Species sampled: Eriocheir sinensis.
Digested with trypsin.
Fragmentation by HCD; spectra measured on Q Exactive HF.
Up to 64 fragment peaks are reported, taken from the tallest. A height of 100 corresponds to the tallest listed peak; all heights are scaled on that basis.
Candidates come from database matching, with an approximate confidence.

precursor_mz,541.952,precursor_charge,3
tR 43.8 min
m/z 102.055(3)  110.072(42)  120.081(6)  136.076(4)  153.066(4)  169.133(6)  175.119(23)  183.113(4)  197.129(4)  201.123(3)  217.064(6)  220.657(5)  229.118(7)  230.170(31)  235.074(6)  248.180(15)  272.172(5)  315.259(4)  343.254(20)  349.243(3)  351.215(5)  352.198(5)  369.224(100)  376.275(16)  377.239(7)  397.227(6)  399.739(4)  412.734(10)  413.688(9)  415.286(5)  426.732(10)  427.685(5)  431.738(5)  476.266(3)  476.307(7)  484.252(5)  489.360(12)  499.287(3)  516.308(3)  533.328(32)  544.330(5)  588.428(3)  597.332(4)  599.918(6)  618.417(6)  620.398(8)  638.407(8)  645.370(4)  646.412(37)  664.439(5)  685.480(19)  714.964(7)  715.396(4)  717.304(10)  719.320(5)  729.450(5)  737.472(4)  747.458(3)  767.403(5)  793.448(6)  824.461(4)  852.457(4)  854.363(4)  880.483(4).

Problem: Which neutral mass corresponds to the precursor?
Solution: Subtract 1.00728 from the m/z and multiply the result by 3: 1622.834 Da.

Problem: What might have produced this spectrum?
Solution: (+229.16)-FVGLM(+15.99)SM(+15.99)IDPPR, 0.99

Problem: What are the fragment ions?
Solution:
120.081,imm. F
175.119,y1
230.170,whole tag
272.172,y2
349.243,a1
351.215,y3-H2O
352.198,y3-NH3
369.224,y3
377.239,b1
476.307,b2
484.252,y4
533.328,b3
597.332,y5
618.417,a4
646.412,b4
729.450,b5-CH4SO
767.403,y7-CH4SO
793.448,b5
880.483,b6

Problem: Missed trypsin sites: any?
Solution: The peptide contains none.

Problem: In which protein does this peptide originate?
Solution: Sodium/potassium-transporting ATPase subunit alpha (R4VGQ9), residues 599 to 610 (shared; other genes: 1).